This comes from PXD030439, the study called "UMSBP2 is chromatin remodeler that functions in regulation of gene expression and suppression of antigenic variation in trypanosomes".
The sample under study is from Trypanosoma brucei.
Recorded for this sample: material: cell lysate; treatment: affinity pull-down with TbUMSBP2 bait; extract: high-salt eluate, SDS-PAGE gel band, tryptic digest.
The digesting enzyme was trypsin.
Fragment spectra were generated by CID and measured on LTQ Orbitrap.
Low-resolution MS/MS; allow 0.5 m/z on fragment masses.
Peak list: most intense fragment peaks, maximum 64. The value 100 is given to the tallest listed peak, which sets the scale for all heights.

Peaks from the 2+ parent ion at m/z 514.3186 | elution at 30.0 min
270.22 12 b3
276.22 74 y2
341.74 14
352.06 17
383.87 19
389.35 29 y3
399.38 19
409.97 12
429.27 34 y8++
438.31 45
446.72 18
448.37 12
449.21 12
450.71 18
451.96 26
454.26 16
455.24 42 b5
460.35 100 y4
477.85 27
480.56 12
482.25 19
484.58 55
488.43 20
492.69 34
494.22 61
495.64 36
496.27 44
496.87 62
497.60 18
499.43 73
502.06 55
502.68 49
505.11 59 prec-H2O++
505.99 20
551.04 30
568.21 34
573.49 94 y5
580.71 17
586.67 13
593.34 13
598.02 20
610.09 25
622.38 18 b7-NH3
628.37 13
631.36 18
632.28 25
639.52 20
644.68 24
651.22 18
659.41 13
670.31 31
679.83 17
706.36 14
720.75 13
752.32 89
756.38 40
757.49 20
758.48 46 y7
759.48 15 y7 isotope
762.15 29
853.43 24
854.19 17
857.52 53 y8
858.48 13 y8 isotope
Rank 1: GIVNAIAITR
Chance of being right: 0.99
Molecular formula: C45H82N14O13
Theoretical neutral mass: 1026.6186 Da
Precursor mass error: +4.0 ppm
Explained intensity: 30%
Cleavages seen: 6 of 9
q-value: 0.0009
Source protein: Cilia- and flagella-associated protein 52 (Tb11.02.5550, Q384Q0)
Location: 467-476
Organism: Trypanosoma brucei
Stretches of unproven order: G1-I2, N4-A5, T9-R10